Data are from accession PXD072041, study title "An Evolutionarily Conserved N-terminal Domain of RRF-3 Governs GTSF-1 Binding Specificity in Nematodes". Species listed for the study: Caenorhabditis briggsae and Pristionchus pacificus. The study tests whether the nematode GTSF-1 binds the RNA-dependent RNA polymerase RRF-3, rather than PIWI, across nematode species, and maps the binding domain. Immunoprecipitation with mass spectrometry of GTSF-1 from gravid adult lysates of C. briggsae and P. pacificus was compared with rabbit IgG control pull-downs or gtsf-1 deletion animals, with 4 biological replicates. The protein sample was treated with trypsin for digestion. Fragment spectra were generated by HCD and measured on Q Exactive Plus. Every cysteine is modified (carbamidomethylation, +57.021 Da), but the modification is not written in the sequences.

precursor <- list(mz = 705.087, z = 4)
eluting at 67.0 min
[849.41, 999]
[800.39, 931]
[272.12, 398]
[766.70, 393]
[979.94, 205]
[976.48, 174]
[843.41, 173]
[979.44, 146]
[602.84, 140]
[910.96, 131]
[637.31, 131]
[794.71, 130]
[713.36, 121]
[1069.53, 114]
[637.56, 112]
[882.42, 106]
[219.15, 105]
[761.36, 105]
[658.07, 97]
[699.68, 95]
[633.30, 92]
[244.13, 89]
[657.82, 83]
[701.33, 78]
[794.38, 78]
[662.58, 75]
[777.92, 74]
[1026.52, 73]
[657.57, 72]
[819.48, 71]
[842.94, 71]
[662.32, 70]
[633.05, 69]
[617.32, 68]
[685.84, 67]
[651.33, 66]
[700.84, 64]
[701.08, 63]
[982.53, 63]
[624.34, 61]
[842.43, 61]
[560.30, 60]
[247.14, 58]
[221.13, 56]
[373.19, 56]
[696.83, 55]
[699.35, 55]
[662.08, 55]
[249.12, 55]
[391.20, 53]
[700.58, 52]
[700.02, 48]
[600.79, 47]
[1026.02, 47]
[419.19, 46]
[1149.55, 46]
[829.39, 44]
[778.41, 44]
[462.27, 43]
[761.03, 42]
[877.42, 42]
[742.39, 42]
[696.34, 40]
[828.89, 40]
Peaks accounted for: internal-VF-CO 219.15, internal-FT-CO 221.13, a3 244.13, internal-VF 247.14, internal-FT 249.12, b3 272.12, a4 391.20, b4 419.19, y4 462.27, y9²⁺ 560.30, y10²⁺ 617.32, y21⁴⁺ 637.31, y21⁴⁺ M+1 637.56, y16³⁺ 651.33, y22⁴⁺ 662.08, y22⁴⁺ M+1 662.32, y22⁴⁺ M+2 662.58, precursor-H2O⁴⁺ 700.58, precursor-NH3⁴⁺ 700.84, precursor-NH3⁴⁺ M+1 701.08, precursor-NH3⁴⁺ M+2 701.33, y18³⁺ 713.36, y12²⁺ 742.39, y19³⁺ 766.70, y13²⁺ 777.92, y20³⁺ 800.39, y14²⁺ 842.43, y14²⁺ M+1 842.94, y21³⁺ 849.41, y22³⁺ 882.42, y15²⁺ 910.96, y16²⁺ 976.48, y8 982.53, y17²⁺ 1026.02, y17²⁺ M+1 1026.52, y18²⁺ 1069.53, y19²⁺ 1149.55
ID: GDVFTCSVMHEALHNHYTQKSISR (prob. 0.99)
Modifications: only the fixed ones; Elemental formula: C120H185N37O38S2; Theoretical neutral mass: 2816.3123 Da; Intensity explained: 70%; Precursor neutral mass: 2816.319 Da; Residues whose order the peaks leave open: G1-D2, L13-H14, Y17-K20, S21-R24